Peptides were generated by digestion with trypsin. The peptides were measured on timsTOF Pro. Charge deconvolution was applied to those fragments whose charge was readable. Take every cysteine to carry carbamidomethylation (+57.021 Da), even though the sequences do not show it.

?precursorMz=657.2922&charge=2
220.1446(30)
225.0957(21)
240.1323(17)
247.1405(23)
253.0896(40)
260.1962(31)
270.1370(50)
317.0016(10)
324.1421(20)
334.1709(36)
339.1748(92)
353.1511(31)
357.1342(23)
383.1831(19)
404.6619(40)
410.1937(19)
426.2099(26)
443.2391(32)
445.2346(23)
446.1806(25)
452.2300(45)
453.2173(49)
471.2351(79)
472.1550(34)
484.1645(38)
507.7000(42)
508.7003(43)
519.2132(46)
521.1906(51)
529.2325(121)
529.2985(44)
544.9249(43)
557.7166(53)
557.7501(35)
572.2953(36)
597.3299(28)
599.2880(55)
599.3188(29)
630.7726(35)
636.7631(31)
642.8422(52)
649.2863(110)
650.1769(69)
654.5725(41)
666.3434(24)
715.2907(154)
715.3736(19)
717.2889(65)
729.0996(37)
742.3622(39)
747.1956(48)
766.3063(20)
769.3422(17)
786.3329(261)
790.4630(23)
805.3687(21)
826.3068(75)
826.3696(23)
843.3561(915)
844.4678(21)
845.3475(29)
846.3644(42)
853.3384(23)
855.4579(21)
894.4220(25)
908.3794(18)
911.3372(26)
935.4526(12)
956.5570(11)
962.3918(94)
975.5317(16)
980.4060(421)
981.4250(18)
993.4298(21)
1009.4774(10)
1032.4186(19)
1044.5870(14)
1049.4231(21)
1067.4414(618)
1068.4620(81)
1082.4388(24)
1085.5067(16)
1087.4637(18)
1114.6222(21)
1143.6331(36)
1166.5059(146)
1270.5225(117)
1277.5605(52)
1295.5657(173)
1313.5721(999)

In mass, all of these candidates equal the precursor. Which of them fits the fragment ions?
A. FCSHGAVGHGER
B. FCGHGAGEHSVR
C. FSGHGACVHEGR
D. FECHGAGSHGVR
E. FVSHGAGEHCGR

(E)

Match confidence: very strong
Ion assignments: 1313.5721 -> parent, 843.3561 -> y8, 1067.4414 -> y10, 980.4060 -> y9, 786.3329 -> y7, 715.2907 -> y6, 1166.5059 -> y11, 529.2325 -> y4, 962.3918 -> y9-18, 471.2351 -> b4, 599.2880 -> b6, 453.2173 -> b4-18, 334.1709 -> b3, 443.2391 -> a4, 1082.4388 -> b10, 247.1405 -> b2, 1049.4231 -> y10-18, 225.0957 -> int. SH